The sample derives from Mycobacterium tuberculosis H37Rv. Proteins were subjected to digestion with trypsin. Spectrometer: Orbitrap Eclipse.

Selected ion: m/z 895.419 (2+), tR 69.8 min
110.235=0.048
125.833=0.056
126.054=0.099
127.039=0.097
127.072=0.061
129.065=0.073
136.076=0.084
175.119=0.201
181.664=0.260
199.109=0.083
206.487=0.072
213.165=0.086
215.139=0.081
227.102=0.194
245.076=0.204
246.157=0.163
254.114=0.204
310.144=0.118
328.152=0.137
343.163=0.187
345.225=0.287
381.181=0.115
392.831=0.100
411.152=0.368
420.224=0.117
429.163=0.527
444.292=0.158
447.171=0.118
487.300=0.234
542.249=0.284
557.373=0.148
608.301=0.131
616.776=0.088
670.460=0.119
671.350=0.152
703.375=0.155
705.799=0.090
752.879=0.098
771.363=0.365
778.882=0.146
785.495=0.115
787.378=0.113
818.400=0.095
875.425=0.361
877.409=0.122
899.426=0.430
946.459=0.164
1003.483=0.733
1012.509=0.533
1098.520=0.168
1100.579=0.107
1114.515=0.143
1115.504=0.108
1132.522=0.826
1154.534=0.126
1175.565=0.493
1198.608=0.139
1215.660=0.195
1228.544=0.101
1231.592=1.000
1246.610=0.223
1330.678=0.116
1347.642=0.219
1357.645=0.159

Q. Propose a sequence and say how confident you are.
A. DTPETAYLQYTSGSTR
Estimated confidence: near certain

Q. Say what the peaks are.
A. 175.119 = y1; 420.224 = y4; 608.301 = y6; 771.363 = y7; 899.426 = y8; 1012.509 = y9; 1175.565 = y10; 1246.610 = y11; 1347.642 = y12; 787.378 = y14^2; 328.152 = internal TPE; 136.076 = imm(Y)
Likely co-fragmented peptide: DETTIVEGAGDTDAIAGR, 2+, precursor 895.93. Ions: 245.076 = b2; 447.171 = b4; 487.300 = y5; 703.375 = y7; 818.400 = y8; 875.425 = y9; 946.459 = y10; 1003.483 = y11; 1132.522 = y12; 1231.592 = y13